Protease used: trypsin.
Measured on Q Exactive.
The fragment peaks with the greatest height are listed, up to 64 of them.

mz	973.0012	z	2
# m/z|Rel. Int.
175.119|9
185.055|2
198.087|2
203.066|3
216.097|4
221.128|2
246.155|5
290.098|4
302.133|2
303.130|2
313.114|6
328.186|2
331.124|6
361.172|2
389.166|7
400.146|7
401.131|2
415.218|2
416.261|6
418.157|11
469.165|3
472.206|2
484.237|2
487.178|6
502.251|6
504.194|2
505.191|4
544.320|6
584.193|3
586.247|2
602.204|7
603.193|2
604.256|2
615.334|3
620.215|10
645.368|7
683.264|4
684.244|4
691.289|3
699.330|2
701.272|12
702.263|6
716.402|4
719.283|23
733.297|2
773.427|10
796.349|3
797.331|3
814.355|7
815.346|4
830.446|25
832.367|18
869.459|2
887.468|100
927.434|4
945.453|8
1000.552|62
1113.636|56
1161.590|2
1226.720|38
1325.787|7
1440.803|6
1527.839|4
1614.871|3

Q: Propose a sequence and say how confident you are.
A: {"DSQSSDVIIIGGGATGAGIAR": "99%"}

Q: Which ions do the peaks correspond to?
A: 175.119 y1; 185.055 b2-H2O; 198.087 int(SQ-H2O); 203.066 b2; 216.097 int(SQ); 246.155 y2; 290.098 int(SSD); 302.133 int(SDV); 303.130 a3; 313.114 b3-H2O; 328.186 int(DVI); 331.124 b3; 389.166 int(SSDV); 400.146 b4-H2O; 401.131 b4-NH3; 415.218 int(SDVI); 416.261 y4; 418.157 b4; 487.178 b5-H2O; 505.191 b5; 544.320 y6; 602.204 b6-H2O; 603.193 b6-NH3; 620.215 b6; 645.368 y7; 691.289 a7; 701.272 b7-H2O; 702.263 b7-NH3; 716.402 y8; 719.283 b7; 773.427 y9; 814.355 b8-H2O; 815.346 b8-NH3; 830.446 y10; 832.367 b8; 869.459 y11-H2O; 887.468 y11; 927.434 b9-H2O; 945.453 b9; 1000.552 y12; 1113.636 y13; 1226.720 y14; 1325.787 y15; 1440.803 y16; 1527.839 y17; 1614.871 y18

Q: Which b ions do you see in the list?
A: b2, b3, b4, b5, b6, b7, b8 and b9.